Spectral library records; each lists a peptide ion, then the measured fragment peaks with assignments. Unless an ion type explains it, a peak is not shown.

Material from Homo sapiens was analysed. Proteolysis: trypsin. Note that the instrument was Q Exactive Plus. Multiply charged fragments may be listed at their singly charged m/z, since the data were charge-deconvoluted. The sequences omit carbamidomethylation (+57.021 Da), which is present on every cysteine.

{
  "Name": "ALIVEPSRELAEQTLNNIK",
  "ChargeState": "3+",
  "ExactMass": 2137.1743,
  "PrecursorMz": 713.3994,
  "m_z": [102.055, 129.102, 147.112, 157.133, 185.128, 185.165, 213.160, 298.212, 342.203, 369.287, 374.239, 397.279, 488.282, 526.326, 601.369, 654.355, 702.412, 798.415, 969.013, 1612.863, 1723.884, 1741.908, 1823.945, 1840.973, 1954.061],
  "ab": [1, 5, 3, 16, 21, 8, 5, 19, 2, 2, 1, 3, 1, 1, 3, 1, 3, 5, 1, 83, 12, 61, 9, 100, 36],
  "ion": ["immonium E", "y1-H2O", "y1", "a2", "b2", "internal IV-CO", "internal IV", "b3", "internal IVE", "a4", "y3", "b4", "y4", "b5", "y5", "internal PSRELA", "y6", "y14-NH3++", "y17-NH3++", "y14", "y15-H2O", "y15", "y16-NH3", "y16", "y17"]
}
Match probability: 99%

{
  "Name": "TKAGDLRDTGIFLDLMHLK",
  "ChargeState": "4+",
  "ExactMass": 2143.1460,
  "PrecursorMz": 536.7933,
  "m_z": [110.072, 120.081, 129.102, 147.112, 230.150, 473.240, 497.218, 508.263, 528.291, 641.380, 752.402, 756.404, 869.482, 1072.579, 1100.599, 1128.602, 1275.665],
  "ab": [22, 82, 49, 4, 7, 14, 5, 8, 7, 10, 6, 59, 18, 100, 31, 82, 63],
  "ion": ["immonium H", "immonium F", "y1-H2O", "y1", "b2", "b5", "internal DLMH", "b10++", "y4", "y5", "b14++", "y6", "y7", "precursor++", "a11", "b11", "b12"]
}
Match probability: 99%